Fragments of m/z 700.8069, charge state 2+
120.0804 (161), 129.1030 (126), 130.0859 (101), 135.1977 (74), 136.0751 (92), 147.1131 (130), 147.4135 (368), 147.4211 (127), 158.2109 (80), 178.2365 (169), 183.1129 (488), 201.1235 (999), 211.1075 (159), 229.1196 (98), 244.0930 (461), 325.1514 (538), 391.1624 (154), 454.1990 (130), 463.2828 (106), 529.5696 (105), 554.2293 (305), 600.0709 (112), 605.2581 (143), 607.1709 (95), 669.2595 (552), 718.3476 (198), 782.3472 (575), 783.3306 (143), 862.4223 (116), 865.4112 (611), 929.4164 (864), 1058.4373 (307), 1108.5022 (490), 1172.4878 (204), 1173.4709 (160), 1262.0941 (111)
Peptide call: EVNEFLDM[Oxidation]EMK (confidence 55%); alternatively EVNEFLDMEM[Oxidation]K (confidence 45%)
Localization is not certain.
From protein: Gem-associated protein 5-like (LOC113507272, A0A7E5WYK4)
Peak labels (best match):
ion	m/z
Imm-F	120.0804
y1-H2O	129.1030
y1-NH3	130.0859
y1	147.1131
a2	201.1235
b2-H2O	211.1075
b2	229.1196
NE internal	244.0930
b3-H2O	325.1514
NEF internal	391.1624
b4-H2O	454.1990
y4	554.2293
y5-CH4SO	605.2581
y5	669.2595
y6-CH4SO	718.3476
y6	782.3472
y7-CH4SO	865.4112
y7	929.4164
y8	1058.4373
y9-CH4SO	1108.5022
y9	1172.4878

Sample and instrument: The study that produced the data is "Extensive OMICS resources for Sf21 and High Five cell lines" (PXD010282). The study covers Spodoptera frugiperda and Trichoplusia ni. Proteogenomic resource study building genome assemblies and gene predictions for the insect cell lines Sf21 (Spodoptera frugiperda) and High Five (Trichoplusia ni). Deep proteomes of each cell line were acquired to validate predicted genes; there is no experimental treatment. Experimental condition: strain: High Five; material: cells; extract: tryptic peptides, high pH reversed-phase prefractionated; method: MaxQuant Andromeda peak list, HCD FTMS. The proteins underwent trypsin digestion. The software merged each recognised isotope cluster into one peak at charge 1.